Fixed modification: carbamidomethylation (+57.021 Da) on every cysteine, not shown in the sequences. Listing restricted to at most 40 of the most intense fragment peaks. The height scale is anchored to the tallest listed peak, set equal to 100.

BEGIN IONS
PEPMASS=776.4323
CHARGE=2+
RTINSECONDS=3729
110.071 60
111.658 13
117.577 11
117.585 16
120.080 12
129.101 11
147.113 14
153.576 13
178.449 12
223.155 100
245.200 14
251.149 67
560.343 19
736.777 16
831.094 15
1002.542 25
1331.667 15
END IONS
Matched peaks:
mz,ion
110.071,H immonium
129.101,y_1-H2O
147.113,y_1
223.155,a_2
251.149,b_2
560.343,y_6
1002.542,y_11
Leading candidate: HISVIGAGAWGTALAK (90%)
Modified residues: none; Formula: C71H114N20O19; Calculated mass: 1550.8569 Da; Error: -4.4 ppm; Explained intensity: 68%; Backbone bonds with an ion: 4 of 15; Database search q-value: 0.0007; Protein match: Glycerol-3-phosphate dehydrogenase [NAD(P)+] (gpsA, A0A0K2G7I1); Organism: Nitrospira moscoviensis; Neutral mass: 1550.850 Da; Residues the ladder does not order: H1-I2, S3-I5, G6-W10, G11-A15

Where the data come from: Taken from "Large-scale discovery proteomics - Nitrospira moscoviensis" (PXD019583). Material from Nitrospira moscoviensis was analysed. The sample: run type: fraction series; strain: M-1; genome: NZ_CP011801.1; material: cells; medium: NOB mineral salts medium with nitrite; setting: membrane bioreactor, steady state; extract: soluble protein fraction, high pH reversed-phase fractionated; fraction: high pH fraction 7. The proteins were cleaved with trypsin. MS used: Q Exactive.